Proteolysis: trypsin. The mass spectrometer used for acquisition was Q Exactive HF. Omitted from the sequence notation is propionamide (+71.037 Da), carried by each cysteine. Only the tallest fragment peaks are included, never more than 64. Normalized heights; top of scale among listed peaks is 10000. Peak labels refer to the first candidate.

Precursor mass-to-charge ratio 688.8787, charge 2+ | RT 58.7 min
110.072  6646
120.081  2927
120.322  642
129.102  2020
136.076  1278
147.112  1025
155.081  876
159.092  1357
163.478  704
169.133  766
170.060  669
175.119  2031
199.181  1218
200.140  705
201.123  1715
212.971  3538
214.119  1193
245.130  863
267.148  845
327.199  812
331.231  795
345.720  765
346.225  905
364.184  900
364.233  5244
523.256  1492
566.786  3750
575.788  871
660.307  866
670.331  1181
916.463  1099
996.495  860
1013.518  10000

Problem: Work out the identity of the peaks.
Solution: 175.119 is y1 +R; 523.256 is y4 +GQY; 670.331 is y5 +F; 916.463 is y7 +FV; 1013.518 is y8 +P; 575.788 is y9++ +H; 364.233 is b3 +LLH; 996.495 is y8-NH3; 346.225 is b3-H2O; 199.181 is a2; 110.072 is imm(H); 120.081 is imm(F); 136.076 is imm(Y)

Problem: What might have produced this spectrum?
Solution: LLHPFVFGQYR
Assignment confidence: confident, 99%
Not ruled out: none in contention

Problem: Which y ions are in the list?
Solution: y1, y4, y5, y7, y8 and y9.

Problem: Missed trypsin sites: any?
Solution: It has none.

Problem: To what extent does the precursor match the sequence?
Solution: The expected m/z is 688.8773, making the error +2.0 ppm.